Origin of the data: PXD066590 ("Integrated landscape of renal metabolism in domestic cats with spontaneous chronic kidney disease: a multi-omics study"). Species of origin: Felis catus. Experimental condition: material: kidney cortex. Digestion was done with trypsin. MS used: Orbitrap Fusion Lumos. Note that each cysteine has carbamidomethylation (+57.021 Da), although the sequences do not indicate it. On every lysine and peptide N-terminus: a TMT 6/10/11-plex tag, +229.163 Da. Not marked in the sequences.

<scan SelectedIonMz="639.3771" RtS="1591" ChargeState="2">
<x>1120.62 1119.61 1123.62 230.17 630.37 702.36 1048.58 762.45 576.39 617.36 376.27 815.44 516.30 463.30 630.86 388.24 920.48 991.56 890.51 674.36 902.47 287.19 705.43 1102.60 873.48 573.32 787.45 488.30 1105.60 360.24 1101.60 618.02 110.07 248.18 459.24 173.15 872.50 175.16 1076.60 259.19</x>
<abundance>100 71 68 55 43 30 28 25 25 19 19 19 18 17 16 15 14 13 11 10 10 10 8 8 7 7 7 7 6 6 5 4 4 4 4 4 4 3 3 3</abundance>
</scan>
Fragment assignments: 376.27 y1, 463.30 y2, 576.39 y3, 705.43 y4, 762.45 y5, 890.51 y6, 991.56 y7, 287.19 b1, 388.24 b2, 516.30 b3, 573.32 b4, 702.36 b5, 815.44 b6, 902.47 b7, 872.50 y6-18, 873.48 y6-17, 259.19 a1, 360.24 a2, 488.30 a3, 674.36 a5, 787.45 a6, 630.37 parent-18^2+, 630.86 parent-17^2+, 230.17 tag ion
Proposed peptide: GTQGELSK - 99%
Chemical formula: C49[13C]8H98N12[15N]2O18
Calculated mass: 1276.7393 Da
Mass error: +0.3 ppm
Matched intensity: 52%
Bond coverage: 7 of 7
From protein: D-lactate dehydrogenase (cytochrome) (LDHD, A0ABI7W2A6)
Organism: Felis catus
Order taken from the database: none